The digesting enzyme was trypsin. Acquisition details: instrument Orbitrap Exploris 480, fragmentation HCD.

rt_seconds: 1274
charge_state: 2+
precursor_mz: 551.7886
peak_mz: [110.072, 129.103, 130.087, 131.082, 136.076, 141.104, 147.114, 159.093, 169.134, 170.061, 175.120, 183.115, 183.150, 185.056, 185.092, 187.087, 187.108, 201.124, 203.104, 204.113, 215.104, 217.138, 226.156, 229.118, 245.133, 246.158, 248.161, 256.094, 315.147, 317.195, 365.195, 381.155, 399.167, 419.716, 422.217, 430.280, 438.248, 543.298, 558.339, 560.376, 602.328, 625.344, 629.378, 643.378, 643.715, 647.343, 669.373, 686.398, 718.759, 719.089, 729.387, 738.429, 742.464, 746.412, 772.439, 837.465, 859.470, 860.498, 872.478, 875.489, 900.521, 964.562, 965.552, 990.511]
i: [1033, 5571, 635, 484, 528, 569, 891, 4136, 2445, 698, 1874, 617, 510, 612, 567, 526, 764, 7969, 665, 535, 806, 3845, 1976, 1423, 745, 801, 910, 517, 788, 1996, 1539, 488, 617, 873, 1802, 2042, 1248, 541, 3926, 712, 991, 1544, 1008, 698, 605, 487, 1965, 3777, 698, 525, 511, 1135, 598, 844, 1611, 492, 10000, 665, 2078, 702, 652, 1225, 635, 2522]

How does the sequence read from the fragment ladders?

The precursor at m/z 551.7886, charge 2+, has a neutral mass of 1101.563 Da.

y-ion ladder, read starting at the C-terminus, from H2O plus a proton (19.018):
y1 175.120: +156.102 = R
y2 246.158: +71.038 = A
y3 317.195: +71.037 = A
y4 430.280: +113.085 = L/I
y5 558.339: +128.059 = Q
y6 686.398: +128.059 = Q
y7 872.478: +186.080 = W
Delta (MH+ - last y): 230.09 = perhaps E + T, or M + V (order unknown)

So far the sequence reads [gap 230.09]WQQLAAR, with masses in place of the unread parts. Leu and Ile weigh the same, so both are written L.

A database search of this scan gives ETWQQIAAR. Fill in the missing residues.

The gap of 230.09 is ET, calculated 230.090.
Whole peptide: calculated 1101.557 Da, measured 1101.563.

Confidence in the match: 0.99
Fragment assignments: imm. W 159.093; y5 558.339; y6 686.398; y7 872.478; y4 430.280; y3 317.195; y6-NH3 669.373; y1 175.120; y2 246.158; a2 203.104; b3-H2O 399.167
Probable second peptide in the scan: IMSGLNIAER [z=2] - b2 245.133; y5 602.328; y7 772.439; y8 859.470; y9 990.511